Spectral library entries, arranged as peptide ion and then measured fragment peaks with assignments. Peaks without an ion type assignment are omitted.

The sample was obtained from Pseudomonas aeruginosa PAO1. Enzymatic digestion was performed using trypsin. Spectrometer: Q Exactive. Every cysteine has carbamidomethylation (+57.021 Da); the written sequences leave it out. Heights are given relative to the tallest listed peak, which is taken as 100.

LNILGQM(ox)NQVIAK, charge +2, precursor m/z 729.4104
186.087 1 internal-GQ
199.181 5 internal-IL-CO
200.139 12 a2
211.107 8 b2-NH3
218.149 14 y2
227.174 1 internal-IL
228.134 100 b2
262.085 1 internal-M(ox)N
313.223 2 a3
324.192 1 b3-NH3
331.232 9 y3
341.217 32 b3
390.144 2 internal-QM(ox)N
398.237 2 internal-NILG
430.303 5 y4
489.212 2 internal-M(ox)NQV
558.360 2 y5
559.303 2 y10(2+)
672.400 5 y6
755.441 2 y7-CH4SO
819.439 5 y7
900.468 2 b8
940.518 19 y9-CH4SO
1004.517 24 y9
1053.609 7 y10-CH4SO
1117.599 13 y10
1230.684 2 y11
Estimated confidence: 99%

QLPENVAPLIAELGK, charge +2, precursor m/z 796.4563
157.133 8 internal-IA-CO
183.149 5 internal-LP-CO
185.128 6 internal-IA
186.124 7 y2-H2O
199.107 24 internal-PE-CO
204.134 14 y2
211.144 9 internal-LP
214.119 4 internal-NV
214.154 77 a2
224.139 17 b2-H2O
225.122 4 b2-NH3
227.102 40 internal-PE
242.149 19 b2
317.218 15 y3
322.175 4 b3-NH3
324.228 7 internal-PLI
341.145 67 internal-PEN
395.265 7 internal-APLI
440.214 34 internal-PENV
446.260 12 y4
511.250 23 internal-PENVA
517.298 23 y5
524.308 18 internal-PLIAE
565.260 5 b5-NH3
630.380 10 y6
637.388 9 internal-PLIAEL
663.346 3 b6-H2O
664.326 13 b6-NH3
667.372 5 y13-NH3(2+)
675.883 18 y13(2+)
676.388 20 y13(2+) iso1
787.448 7 precursor-H2O(2+)
787.953 10 precursor-H2O(2+) iso1
840.517 100 y8
911.553 73 y9
944.523 5 b9-H2O
1010.622 14 y10
1124.666 30 y11
1333.739 5 y13-NH3
1350.758 54 y13
Estimated confidence: 99%